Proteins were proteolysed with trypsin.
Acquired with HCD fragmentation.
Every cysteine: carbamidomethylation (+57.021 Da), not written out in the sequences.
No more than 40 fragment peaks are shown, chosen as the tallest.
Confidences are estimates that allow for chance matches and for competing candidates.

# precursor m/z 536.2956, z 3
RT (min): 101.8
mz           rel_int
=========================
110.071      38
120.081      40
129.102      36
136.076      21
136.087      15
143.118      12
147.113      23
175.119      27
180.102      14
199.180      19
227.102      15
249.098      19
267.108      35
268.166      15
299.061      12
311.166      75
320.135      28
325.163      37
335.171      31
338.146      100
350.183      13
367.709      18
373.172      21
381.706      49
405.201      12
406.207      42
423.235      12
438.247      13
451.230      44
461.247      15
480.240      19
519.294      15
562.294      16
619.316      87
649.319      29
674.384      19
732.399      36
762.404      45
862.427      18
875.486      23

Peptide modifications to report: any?
Yes. Modification(s): cyclisation to pyroglutamate on the N-terminus.

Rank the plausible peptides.
[Gln->pyro-Glu]-QRHPFLLLGTTANR (high, 90%)

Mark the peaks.
| m/z | ion |
|---|---|
| 175.119 | y1 |
| 461.247 | y4 |
| 562.294 | y5 |
| 619.316 | y6 |
| 732.399 | y7 |
| 405.201 | b3 |
| 649.319 | b5 |
| 325.163 | b5(2+) |
| 762.404 | b6 |
| 381.706 | b6(2+) |
| 875.486 | b7 |
| 438.247 | b7(2+) |
| 110.071 | Imm-H |
| 120.081 | Imm-F |

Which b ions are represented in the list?
b3, b5, b6 and b7.